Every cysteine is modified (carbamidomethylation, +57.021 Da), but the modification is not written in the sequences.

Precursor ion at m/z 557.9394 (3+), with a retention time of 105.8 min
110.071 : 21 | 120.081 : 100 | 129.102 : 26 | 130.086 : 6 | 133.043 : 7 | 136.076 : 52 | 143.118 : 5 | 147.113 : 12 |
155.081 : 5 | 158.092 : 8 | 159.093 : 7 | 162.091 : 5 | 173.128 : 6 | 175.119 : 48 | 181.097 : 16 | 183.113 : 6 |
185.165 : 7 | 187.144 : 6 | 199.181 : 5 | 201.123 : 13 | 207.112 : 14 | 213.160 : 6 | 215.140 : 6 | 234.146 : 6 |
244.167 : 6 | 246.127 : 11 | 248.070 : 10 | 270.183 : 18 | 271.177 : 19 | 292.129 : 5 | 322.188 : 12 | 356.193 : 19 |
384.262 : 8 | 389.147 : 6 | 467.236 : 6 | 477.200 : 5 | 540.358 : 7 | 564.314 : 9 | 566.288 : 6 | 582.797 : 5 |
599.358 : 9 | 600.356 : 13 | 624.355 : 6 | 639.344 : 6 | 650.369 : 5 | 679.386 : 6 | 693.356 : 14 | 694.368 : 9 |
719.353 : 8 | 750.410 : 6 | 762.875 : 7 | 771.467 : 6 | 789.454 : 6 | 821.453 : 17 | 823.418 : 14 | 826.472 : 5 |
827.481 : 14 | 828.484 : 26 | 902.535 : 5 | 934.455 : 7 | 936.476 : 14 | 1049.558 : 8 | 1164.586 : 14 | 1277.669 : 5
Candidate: FSCLDLDKELEFR
Confidence in the match: 0.99
Chemical formula: C74H114N18O24S; Precursor mass error: -0.6 ppm; Share of listed intensity explained: 39%; Bond coverage: 11 of 12; From protein: Vacuolar protein sorting-associated protein 8 homolog (Vps8, Q0P5W1); Taxon: Mus musculus; Order not shown by the fragments: L10-E11
Ion assignments: 175.119 -> y1, 322.188 -> y2, 564.314 -> y4, 693.356 -> y5, 821.453 -> y6, 936.476 -> y7, 1049.558 -> y8, 1164.586 -> y9, 582.797 -> y9++, 1277.669 -> y10, 639.344 -> y10++, 719.353 -> y11++, 762.875 -> y12++, 158.092 -> y1-NH3, 207.112 -> a2, 389.147 -> internal CLD, 120.081 -> immonium F, 133.043 -> immonium C(cam)

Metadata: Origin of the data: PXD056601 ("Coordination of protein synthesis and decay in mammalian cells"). Species sampled: Mus musculus. The enzyme used for digestion was trypsin. Which instrument and fragmentation? Orbitrap Exploris 480 and HCD.